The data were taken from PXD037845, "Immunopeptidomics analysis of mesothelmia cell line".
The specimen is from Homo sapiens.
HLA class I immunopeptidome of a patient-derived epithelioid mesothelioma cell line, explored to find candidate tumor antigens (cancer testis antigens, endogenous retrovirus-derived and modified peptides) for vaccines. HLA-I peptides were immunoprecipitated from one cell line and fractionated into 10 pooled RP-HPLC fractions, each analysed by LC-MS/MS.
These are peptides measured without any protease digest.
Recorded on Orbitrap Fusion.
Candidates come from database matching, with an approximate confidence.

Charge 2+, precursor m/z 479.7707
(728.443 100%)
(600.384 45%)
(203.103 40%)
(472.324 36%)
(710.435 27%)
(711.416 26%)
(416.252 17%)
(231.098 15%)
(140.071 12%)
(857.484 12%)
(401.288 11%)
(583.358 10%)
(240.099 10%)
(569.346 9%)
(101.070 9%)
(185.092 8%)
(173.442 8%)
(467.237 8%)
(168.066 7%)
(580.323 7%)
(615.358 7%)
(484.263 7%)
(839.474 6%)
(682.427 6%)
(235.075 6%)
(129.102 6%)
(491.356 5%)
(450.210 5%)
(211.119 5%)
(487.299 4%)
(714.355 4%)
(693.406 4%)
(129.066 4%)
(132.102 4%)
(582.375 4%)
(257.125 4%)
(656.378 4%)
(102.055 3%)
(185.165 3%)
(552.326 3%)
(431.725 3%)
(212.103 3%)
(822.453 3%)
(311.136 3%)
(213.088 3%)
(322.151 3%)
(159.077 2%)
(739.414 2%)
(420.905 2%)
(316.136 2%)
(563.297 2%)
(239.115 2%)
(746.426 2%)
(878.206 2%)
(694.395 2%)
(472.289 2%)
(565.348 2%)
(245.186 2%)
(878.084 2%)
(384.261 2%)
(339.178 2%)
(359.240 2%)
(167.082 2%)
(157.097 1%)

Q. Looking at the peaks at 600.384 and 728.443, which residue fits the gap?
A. The observed gap, 128.059, agrees with the residue mass of glutamine (Q), 128.059.

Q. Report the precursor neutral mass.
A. The m/z less the proton mass (1.00728), all multiplied by 2, is 957.527 Da.

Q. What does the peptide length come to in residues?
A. It has 8 residues.

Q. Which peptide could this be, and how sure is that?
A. TEQQARLI (prob. 0.99)

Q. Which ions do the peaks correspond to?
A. 132.102 (y1); 245.186 (y2); 401.288 (y3); 472.324 (y4); 600.384 (y5); 728.443 (y6); 857.484 (y7); 231.098 (b2); 714.355 (b6); 384.261 (y3-NH3); 583.358 (y5-NH3); 711.416 (y6-NH3); 839.474 (y7-H2O); 213.088 (b2-H2O); 203.103 (a2); 257.125 (int QQ); 484.263 (int QQAR); 101.070 (immonium Q); 102.055 (immonium E)

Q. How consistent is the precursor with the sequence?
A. From the calculated m/z, 479.7694, an error of +2.6 ppm follows.